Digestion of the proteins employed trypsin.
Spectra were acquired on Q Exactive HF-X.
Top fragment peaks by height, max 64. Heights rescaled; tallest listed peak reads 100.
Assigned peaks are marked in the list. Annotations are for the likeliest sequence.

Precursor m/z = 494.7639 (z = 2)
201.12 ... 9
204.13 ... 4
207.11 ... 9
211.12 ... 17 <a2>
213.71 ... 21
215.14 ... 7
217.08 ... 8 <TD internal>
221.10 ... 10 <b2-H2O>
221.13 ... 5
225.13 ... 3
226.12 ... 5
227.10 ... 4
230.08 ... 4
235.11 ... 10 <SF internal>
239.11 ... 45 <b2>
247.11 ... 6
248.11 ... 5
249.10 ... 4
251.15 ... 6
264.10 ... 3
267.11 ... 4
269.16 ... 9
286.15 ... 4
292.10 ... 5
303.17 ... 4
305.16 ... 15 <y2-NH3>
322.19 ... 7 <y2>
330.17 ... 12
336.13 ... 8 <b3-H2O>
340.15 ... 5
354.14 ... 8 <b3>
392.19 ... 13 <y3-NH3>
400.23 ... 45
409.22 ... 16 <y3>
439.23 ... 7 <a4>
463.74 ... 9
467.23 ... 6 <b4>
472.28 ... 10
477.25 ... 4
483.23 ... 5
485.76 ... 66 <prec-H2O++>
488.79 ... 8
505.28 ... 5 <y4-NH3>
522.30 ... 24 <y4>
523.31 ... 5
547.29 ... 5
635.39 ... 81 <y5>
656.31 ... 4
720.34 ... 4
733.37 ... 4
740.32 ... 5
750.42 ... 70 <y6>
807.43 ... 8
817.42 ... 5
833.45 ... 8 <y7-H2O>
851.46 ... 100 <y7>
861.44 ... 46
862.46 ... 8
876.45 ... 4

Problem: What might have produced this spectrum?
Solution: HTDIISFR (confident)